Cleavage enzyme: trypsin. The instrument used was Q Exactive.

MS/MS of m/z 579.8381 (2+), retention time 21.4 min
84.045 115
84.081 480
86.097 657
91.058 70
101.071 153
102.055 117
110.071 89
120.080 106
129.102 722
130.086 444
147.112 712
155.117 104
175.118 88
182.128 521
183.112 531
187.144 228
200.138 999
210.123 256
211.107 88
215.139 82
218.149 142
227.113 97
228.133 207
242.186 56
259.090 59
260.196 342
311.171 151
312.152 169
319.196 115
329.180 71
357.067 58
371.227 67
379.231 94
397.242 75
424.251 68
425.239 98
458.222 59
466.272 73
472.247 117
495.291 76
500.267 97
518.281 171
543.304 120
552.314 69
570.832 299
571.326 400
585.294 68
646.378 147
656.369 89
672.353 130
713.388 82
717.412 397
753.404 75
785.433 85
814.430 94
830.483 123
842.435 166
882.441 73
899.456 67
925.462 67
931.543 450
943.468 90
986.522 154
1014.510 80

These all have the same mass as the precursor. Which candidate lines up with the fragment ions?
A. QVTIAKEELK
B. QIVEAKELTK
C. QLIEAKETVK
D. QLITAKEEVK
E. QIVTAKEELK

A fits best. Matched fragment ions of the b and y series: 9 for A, 1 for B, 1 for C, 1 for D and 5 for E.

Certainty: 99%
Annotation: immonium E-H2O at 84.05, immonium K-NH3 at 84.08, immonium L/I at 86.10, a1 at 101.07, immonium E at 102.06, y1-H2O at 129.10, y1-NH3 at 130.09, y1 at 147.11, internal TI-CO at 187.14, a2 at 200.14, b2-H2O at 210.12, b2-NH3 at 211.11, internal TI at 215.14, b2 at 228.13, y2-H2O at 242.19, internal EE at 259.09, y2 at 260.20, b3-H2O at 311.17, b3-NH3 at 312.15, b3 at 329.18, y3-H2O at 371.23, b4-H2O at 424.25, b4-NH3 at 425.24, internal AKEE at 458.22, y8++ at 466.27, b5-H2O at 495.29, y4-H2O at 500.27, y4 at 518.28, precursor-H2O++ at 570.83, precursor-NH3++ at 571.33, y5 at 646.38, y6 at 717.41, b7-NH3 at 753.40, y8 at 931.54
Likely also present: SRIDALGETAK (2+), giving y2 at 218.15, y3 at 319.20, b4 at 472.25, b6 at 656.37, b7 at 713.39, b8 at 842.44